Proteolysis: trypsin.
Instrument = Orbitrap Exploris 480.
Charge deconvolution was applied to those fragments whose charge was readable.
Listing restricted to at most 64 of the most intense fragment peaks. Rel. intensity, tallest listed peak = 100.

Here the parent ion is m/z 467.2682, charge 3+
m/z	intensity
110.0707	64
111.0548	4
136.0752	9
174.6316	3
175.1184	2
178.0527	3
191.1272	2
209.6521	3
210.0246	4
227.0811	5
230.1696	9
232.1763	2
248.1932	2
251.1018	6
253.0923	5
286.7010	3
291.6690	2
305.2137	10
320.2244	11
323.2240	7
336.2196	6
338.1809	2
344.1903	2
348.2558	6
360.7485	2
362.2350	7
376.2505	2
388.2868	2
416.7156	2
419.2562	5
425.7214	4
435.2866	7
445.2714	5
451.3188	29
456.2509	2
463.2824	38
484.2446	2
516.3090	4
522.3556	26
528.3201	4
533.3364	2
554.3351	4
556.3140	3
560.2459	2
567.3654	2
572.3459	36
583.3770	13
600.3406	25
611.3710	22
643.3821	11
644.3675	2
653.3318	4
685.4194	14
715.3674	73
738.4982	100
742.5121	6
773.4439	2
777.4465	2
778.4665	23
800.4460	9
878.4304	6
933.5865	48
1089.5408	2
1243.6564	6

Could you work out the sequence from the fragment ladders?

In neutral form, the 3+ precursor at m/z 467.2682 has a mass of 1398.783 Da.

y series, C-terminal end first, starting from the mass of water plus a proton (19.018):
y1 451.3188: +432.3010 = K(+304.21)
y2 522.3556: +71.0368 = A
y3 685.4194: +163.0638 = Y
y4 800.4460: +115.0266 = D
Subtract the last y ion from the whole peptide (MH+): 599.34 = an open gap

b series, N-terminal residue first, counted from a proton (1.007):
b1 362.2350: +361.2277 = G with the terminal +304.21
b2 463.2824: +101.0474 = T
b3 600.3406: +137.0582 = H
b4 715.3674: +115.0268 = D
b5 878.4304: +163.0630 = Y
Beyond the last b ion, up to the whole peptide (MH+, less water): 503.35 = possibly A + K(+304.21)

matched_peptide = [TMTpro]-GTHDYAK[TMTpro]; calculated_mass = 1398.775 Da.

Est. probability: 90%
Identified fragments: 451.3188 (y1+), 522.3556 (y2+), 685.4194 (y3+), 800.4460 (y4+), 362.2350 (b1+), 463.2824 (b2+), 600.3406 (b3+), 715.3674 (b4+), 878.4304 (b5+), 445.2714 (b2-H2O+), 291.6690 (b3-H2O++), 435.2866 (a2+), 572.3459 (a3+), 253.0923 (internal-HD), 110.0707 (imm. H), 136.0752 (imm. Y), 305.2137 (intact tag)